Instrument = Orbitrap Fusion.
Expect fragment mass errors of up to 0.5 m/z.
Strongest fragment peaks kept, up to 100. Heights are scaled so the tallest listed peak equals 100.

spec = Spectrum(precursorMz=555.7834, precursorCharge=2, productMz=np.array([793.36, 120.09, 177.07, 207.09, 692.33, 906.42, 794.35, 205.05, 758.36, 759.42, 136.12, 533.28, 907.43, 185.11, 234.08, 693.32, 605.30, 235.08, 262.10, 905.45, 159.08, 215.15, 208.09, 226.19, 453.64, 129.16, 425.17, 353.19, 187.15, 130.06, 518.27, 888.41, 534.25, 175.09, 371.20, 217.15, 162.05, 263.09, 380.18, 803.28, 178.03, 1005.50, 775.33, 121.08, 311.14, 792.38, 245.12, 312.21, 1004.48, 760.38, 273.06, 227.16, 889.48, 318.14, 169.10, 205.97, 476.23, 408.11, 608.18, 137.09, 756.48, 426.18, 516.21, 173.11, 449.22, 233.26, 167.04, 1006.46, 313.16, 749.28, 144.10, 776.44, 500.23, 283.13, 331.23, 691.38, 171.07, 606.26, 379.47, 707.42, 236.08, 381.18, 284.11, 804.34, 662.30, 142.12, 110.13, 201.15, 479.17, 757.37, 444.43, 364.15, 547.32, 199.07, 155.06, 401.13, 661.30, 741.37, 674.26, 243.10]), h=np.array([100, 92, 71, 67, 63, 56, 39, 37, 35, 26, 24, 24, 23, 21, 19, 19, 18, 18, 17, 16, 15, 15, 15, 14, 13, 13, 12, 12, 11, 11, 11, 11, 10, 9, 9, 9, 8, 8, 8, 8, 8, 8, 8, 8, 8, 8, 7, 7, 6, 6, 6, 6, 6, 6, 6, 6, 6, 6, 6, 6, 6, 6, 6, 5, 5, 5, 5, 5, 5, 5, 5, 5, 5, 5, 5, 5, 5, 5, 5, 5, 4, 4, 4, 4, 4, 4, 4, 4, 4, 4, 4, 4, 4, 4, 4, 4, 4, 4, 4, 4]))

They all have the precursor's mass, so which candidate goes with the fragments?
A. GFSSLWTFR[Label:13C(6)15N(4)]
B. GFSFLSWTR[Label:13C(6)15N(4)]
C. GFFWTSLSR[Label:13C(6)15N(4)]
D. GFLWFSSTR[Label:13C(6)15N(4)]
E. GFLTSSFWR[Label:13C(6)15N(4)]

Answer: E

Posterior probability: 99%
Ion assignments: imm(F) at 120.09, imm(W) at 159.08, a2 at 177.07, y1 at 185.11, b2-H2O at 187.15, b2 at 205.05, b3 at 318.14, y2-H2O at 353.19, y2 at 371.20, b4-H2O at 401.13, y7²⁺ at 453.64, y3-H2O at 500.23, y3 at 518.27, y4 at 605.30, y4 iso1 at 606.26, y5-H2O at 674.26, y5 at 692.33, y5 iso1 at 693.32, y6-H2O at 775.33, y6 at 793.36, y6 iso1 at 794.35, y7-H2O at 888.41, y7 at 906.42, y7 iso1 at 907.43